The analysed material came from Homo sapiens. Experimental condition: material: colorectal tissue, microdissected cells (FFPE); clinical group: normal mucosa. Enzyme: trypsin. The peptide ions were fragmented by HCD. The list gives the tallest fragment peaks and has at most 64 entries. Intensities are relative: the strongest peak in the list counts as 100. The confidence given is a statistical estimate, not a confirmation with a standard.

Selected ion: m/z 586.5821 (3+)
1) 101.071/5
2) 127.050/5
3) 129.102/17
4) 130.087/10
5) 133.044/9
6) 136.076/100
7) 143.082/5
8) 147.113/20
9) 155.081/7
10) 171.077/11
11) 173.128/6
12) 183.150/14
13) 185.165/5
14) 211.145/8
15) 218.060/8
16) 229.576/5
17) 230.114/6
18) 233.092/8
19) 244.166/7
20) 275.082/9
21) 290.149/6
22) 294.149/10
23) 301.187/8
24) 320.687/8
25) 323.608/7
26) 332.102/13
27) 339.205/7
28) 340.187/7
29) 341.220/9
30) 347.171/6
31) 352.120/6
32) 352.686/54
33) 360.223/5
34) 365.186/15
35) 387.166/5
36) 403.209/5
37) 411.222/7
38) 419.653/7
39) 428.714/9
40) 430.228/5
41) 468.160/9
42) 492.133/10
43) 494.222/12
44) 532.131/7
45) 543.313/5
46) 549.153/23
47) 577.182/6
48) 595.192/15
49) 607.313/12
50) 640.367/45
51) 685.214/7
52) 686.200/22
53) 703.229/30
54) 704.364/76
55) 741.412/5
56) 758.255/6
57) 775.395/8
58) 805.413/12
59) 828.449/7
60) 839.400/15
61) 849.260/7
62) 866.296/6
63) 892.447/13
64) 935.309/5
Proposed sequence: C(+57.02)GNC(+57.02)GPGYSTPLEAM(+15.99)K
Match probability: 99%
Molecular formula: C71H112N20O26S3; Monoisotopic mass: 1756.7219 Da; Explained intensity: 76%; Measured neutral mass: 1756.724 Da
What each peak is: y1-18 (129.102); y1-17 (130.087); a1 (133.044); Imm-Y (136.076); y1 (147.113); int(GP) (155.081); int(PL-28) (183.150); int(PL) (211.145); b2 (218.060); int(NC(+57.02)) (275.082); y2 (294.149); y3-64 (301.187); y6-64^2+ (320.687); b3 (332.102); int(PLE) (340.187); y6^2+ (352.686); y3 (365.186); y7^2+ (403.209); int(PLEA) (411.222); y4-64 (430.228); b4 (492.133); b5-17 (532.131); y5-64 (543.313); b5 (549.153); y5 (607.313); y6-64 (640.367); b7-18 (685.214); b7-17 (686.200); b7 (703.229); y6 (704.364); y7-64 (741.412); y7 (805.413); y8-64 (828.449); b8-17 (849.260); b8 (866.296); y8 (892.447); b9-18 (935.309)